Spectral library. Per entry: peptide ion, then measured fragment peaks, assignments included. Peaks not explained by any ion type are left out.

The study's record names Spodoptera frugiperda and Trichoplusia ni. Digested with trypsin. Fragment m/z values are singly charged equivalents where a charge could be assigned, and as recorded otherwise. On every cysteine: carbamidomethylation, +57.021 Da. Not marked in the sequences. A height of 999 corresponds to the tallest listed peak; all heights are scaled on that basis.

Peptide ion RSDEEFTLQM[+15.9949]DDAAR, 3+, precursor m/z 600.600
120.081 984 Imm-F
175.119 500 y1
242.150 94 internal LQ
246.156 107 y2
317.193 493 y3
359.167 262 b3
432.220 328 y4
488.210 259 b4
547.247 418 y5
589.256 204 a5
617.252 999 b5
630.284 478 y6-CH4SO
694.281 347 y6
736.326 257 a6
758.341 473 y7-CH4SO
764.319 494 b6
804.327 307 y7-H2O
805.315 185 y7-NH3
822.341 387 y7
837.374 268 a7
847.358 837 b7-H2O
865.368 621 b7
871.425 131 y8-CH4SO
950.458 231 a8
978.452 110 b8
Confidence in the match: very strong, 99%